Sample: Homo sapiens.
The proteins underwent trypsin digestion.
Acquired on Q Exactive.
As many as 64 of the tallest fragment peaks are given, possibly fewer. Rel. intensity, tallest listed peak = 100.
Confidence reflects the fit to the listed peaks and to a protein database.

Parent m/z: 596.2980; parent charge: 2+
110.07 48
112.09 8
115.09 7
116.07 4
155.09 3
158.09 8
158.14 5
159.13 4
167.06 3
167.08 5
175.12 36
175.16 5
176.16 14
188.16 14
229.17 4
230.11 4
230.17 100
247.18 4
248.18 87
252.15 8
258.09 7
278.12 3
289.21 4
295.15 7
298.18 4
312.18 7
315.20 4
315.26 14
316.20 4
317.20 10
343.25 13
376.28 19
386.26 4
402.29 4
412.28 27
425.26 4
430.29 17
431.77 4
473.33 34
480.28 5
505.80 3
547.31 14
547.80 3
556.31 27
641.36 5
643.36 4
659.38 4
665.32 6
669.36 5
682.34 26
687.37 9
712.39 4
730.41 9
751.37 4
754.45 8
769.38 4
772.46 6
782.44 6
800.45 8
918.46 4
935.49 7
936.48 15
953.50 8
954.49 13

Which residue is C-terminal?
The residue is arginine (R).

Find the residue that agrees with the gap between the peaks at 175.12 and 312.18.
The gap is 137.06, which matches histidine (H), residue mass 137.06.

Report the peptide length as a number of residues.
It contains 7 residues.

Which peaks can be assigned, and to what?
H immonium	110.07
R-NH3 immonium	112.09
y1-NH3	158.09
y1	175.12
cleaved tag	230.17
y2-NH3	295.15
y2	312.18
a1	315.26
b1	343.25
b2-H3PO4	412.28
y3	425.26
prec-H3PO4²⁺	547.31
y5-NH3	665.32
b4-H3PO4	669.36
y5	682.34
y6-H3PO4	751.37
b5-H3PO4	782.44

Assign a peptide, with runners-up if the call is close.
1. [TMT6plex]-LS[Phospho]PC[Carbamidomethyl]LHR | secure

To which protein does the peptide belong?
Protein FAM117A (FAM117A, Q9C073), residues 206 to 212.